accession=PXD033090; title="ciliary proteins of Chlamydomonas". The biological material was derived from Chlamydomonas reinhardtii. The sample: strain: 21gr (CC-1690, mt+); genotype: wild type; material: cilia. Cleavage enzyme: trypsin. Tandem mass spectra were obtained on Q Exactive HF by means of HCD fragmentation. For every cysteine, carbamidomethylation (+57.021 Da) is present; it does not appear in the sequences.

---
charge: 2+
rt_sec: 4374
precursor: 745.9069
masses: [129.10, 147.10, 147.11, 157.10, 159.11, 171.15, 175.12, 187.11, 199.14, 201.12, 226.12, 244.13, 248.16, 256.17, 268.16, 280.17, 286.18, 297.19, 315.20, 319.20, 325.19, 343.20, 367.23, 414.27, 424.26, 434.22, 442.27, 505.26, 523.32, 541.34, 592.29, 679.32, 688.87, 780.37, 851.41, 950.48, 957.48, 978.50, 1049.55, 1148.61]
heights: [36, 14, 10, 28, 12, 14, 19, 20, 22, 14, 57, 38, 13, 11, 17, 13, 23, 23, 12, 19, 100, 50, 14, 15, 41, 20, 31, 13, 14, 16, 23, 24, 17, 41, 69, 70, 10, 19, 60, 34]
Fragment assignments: y1 = 147.11 | y2 = 248.16 | y3 = 319.20 | y4 = 434.22 | y5 = 505.26 | y6 = 592.29 | y7 = 679.32 | y8 = 780.37 | y9 = 851.41 | y10 = 950.48 | y11 = 1049.55 | y12 = 1148.61 | b2 = 157.10 | b3 = 244.13 | b4 = 343.20 | b5 = 442.27 | b6 = 541.34 | b3-H2O = 226.12 | b4-H2O = 325.19 | b5-H2O = 424.26 | b6-H2O = 523.32 | a2 = 129.10 | a4 = 315.20 | a5 = 414.27 | int. VS-CO = 159.11 | int. VV-CO = 171.15 | int. VS = 187.11 | int. VV = 199.14 | int. VSV-H2O = 268.16 | int. VSV = 286.18
Plausible peptides: {"GVSVVVVATSSADATK": 0.99}
Mods: none | Chemical formula: C63H111N17O24 | Calculated monoisotopic mass: 1489.7988 Da | Error: +0.3 ppm | Intensity explained: 86% | Cleavages seen: 14 of 15 | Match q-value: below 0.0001 | Observed mass: 1489.799 Da